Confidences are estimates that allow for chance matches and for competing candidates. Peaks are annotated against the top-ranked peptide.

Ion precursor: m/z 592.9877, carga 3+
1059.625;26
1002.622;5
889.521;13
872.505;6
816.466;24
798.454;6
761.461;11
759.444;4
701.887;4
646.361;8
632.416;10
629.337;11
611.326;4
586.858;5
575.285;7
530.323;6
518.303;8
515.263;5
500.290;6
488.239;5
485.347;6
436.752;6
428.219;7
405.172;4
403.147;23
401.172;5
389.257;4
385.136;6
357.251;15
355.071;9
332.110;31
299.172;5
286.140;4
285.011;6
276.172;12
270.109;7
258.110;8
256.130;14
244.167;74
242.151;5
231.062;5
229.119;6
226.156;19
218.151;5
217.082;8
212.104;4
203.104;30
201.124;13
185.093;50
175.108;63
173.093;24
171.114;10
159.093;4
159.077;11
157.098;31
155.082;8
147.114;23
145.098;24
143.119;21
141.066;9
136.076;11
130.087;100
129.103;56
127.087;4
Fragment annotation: y1 = 147.114, y2 = 244.167, y3 = 357.251, y4 = 485.347, y5 = 632.416, y6 = 761.461, y7 = 889.521, y9 = 1059.625, y10^2 = 586.858, y12^2 = 701.887, b2 = 203.104, y1-H2O = 129.103, y1-NH3 = 130.087, y2-H2O = 226.156, y7-NH3^2 = 436.752, b2-H2O = 185.093, b3-H2O = 256.130, a2 = 175.108, int. IG-CO = 143.119, int. TA-CO = 145.098, int. TA-H2O = 155.082, int. IG = 171.114, int. TA = 173.093, int. DI-CO = 201.124, int. TD = 217.082, int. DI = 229.119, int. DD = 231.062, int. LQ = 242.151, int. QE = 258.110, int. FK = 276.172, int. DIG = 286.140, int. GLQ = 299.172, int. TDD = 332.110, int. FKL = 389.257, int. ATDD = 403.147, int. GLQE = 428.219, int. EFKL = 518.303
Peptide call: TTATDDIGLQEFKLPK
Confidence in the match: almost certain
PTMs: none | Mass error: +6.0 ppm | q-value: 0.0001 | Source protein: Cytochrome c family protein (KsCSTR_29640, Q1Q5N8) | Location: 346-361 | Species: Kuenenia stuttgartiensis | Measured neutral mass: 1775.941 Da

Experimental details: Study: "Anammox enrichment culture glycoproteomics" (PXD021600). The study covers Candidatus Kuenenia stuttgartensis and Candidatus Brocadia sapporoensis. Sample conditions: material: enrichment culture biomass. Proteins were subjected to digestion with trypsin. Fragmentation was carried out by HCD, with Q Exactive as the instrument.